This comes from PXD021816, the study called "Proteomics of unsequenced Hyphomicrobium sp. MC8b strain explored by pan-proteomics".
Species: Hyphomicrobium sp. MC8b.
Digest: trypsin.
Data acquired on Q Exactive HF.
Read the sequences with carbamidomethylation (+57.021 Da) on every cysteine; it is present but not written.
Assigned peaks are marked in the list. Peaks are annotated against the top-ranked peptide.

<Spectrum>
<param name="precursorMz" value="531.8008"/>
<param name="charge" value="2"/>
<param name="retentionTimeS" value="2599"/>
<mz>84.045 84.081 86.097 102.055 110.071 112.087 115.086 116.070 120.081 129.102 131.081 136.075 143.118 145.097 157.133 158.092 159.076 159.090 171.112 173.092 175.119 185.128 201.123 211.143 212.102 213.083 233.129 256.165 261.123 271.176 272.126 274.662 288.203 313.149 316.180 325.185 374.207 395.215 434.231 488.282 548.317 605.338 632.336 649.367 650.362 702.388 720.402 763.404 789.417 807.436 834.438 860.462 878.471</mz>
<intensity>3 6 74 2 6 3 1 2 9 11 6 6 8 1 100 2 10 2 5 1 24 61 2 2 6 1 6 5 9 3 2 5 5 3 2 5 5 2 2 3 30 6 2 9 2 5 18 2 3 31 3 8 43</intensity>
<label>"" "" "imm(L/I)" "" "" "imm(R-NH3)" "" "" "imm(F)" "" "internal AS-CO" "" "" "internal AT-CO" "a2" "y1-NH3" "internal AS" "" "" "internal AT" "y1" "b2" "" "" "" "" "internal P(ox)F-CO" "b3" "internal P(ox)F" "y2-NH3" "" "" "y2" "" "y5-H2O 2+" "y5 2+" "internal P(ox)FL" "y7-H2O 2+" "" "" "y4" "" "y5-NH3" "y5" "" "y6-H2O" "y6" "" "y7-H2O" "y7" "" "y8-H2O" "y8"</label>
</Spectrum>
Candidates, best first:
#1 ALASATP(ox)FLR (75%)
#2 none of these (25%)
Neutral mass: 1061.587 Da